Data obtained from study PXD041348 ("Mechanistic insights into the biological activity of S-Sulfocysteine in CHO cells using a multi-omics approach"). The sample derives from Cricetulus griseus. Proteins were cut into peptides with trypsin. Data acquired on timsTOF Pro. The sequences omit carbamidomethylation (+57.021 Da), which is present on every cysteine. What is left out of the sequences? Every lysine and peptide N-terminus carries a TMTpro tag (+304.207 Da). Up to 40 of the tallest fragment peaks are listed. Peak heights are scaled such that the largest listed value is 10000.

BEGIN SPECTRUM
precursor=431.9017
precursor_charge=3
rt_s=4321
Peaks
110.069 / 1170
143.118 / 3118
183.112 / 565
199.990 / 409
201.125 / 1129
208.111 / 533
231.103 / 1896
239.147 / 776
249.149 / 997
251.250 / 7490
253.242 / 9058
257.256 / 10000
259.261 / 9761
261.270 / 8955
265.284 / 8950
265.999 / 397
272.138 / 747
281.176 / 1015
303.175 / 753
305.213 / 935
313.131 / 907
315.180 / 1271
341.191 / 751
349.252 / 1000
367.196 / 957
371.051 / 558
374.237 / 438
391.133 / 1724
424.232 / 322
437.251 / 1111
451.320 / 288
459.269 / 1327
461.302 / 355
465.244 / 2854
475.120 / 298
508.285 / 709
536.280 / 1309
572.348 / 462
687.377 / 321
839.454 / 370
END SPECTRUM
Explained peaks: 272.138 [y2-NH3], 305.213 [whole tag], 437.251 [a1], 459.269 [y4], 465.244 [b1], 508.285 [a2], 536.280 [b2], 572.348 [y5], 687.377 [y6]
Candidate sequences:
#1 CAADLGLNR, probability 90%
Molecular formula: C47[13C]7H93N15[15N]2O17S
Calculated monoisotopic mass: 1292.6832 Da
Mass error: +0.1 ppm
Matched intensity: 11%
Bonds covered: 5 of 8
Stretches of unproven order: G6-R9